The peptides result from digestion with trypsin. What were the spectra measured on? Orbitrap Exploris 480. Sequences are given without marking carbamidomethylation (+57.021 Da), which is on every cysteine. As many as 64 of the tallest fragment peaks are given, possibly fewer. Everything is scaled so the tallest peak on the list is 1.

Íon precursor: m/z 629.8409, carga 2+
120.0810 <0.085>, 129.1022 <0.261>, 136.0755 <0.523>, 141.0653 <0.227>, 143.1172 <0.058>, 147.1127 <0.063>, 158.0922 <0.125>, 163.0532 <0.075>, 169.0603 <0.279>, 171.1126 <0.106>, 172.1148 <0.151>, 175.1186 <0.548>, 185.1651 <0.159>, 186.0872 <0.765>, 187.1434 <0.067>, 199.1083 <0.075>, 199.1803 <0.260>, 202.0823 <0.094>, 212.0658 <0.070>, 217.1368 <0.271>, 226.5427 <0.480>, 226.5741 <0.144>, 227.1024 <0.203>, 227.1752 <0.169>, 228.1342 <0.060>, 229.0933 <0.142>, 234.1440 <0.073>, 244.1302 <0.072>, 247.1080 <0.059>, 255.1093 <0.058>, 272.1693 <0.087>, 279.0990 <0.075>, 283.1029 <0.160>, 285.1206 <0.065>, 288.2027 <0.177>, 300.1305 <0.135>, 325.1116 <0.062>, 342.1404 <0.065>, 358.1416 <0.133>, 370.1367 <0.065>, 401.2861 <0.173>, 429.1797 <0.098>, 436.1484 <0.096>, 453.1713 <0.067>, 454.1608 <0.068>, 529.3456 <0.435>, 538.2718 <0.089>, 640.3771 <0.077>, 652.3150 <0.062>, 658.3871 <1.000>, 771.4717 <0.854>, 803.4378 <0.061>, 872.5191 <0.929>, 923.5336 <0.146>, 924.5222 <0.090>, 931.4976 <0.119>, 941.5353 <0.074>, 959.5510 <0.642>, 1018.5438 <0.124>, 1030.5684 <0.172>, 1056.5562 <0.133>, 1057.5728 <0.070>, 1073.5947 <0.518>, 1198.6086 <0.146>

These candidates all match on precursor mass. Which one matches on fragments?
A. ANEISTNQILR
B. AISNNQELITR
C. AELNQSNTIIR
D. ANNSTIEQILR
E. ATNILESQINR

D, which is ANNSTIEQILR. Count of matched b and y ions: 6 for A, 1 for B, 3 for C, 11 for D and 1 for E.

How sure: confident, 99%
Annotated peaks: y(5)+ = 658.3871, y(7)+ = 872.5191, y(6)+ = 771.4717, b(2)+ = 186.0872, y(8)+ = 959.5510, y(1)+ = 175.1186, y(9)+ = 1073.5947, y(4)+ = 529.3456, b(2)-NH3+ = 169.0603, int. IL-CO = 199.1803, y(2)+ = 288.2027, y(3)+ = 401.2861, int. IL = 227.1752, b(3)-NH3+ = 283.1029, int. NN = 229.0933, b(3)+ = 300.1305, a(2)+ = 158.0922, int. NS = 202.0823, y(5)-H2O+ = 640.3771, y(8)-H2O+ = 941.5353, b(4)-NH3+ = 370.1367